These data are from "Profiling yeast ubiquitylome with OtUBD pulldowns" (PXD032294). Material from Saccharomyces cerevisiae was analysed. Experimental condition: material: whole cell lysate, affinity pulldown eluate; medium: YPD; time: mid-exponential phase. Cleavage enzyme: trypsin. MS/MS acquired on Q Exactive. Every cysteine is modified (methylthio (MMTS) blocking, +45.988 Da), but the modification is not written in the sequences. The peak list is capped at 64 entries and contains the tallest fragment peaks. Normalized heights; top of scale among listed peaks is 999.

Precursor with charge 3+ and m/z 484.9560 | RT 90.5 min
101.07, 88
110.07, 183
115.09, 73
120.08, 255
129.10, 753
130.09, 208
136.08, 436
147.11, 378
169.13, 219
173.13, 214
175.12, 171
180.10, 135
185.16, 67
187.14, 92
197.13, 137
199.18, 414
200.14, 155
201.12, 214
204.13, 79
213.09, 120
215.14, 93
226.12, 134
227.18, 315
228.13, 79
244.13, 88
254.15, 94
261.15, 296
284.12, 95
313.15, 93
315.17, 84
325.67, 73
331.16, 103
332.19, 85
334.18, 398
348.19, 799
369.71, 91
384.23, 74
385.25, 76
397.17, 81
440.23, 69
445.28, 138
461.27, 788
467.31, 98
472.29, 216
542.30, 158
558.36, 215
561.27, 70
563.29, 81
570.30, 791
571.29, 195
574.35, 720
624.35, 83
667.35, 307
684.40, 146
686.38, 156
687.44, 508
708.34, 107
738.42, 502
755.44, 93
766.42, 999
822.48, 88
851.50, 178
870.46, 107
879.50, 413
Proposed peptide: NIRGEPVLLISNK [firm]
Modified residues: none
Molecular formula: C64H113N19O19
Calculated mass: 1451.8460 Da
Precursor mass error: +0.1 ppm
Matched intensity: 71%
Species: Saccharomyces cerevisiae
Measured neutral mass: 1451.846 Da
Order taken from the database: N1-I2, G4-E5
Peaks accounted for: 129.10 (y1-H2O+), 130.09 (y1-NH3+), 147.11 (y1+), 169.13 (internal PV-CO), 173.13 (internal IS-CO), 197.13 (internal PV), 199.18 (internal LL-CO), 200.14 (a2+), 201.12 (internal IS), 227.18 (internal LL), 228.13 (b2+), 244.13 (y2-NH3+), 261.15 (y2+), 284.12 (internal GEP), 315.17 (internal ISN), 325.67 (b6-NH3++), 331.16 (y3-NH3+), 334.18 (b6++), 348.19 (y3+), 384.23 (b3+), 440.23 (internal RGEP), 461.27 (y4+), 542.30 (a5+), 570.30 (b5+), 574.35 (y5+), 667.35 (b6+), 687.44 (y6+), 738.42 (a7+), 766.42 (b7+), 851.50 (a8+), 879.50 (b8+)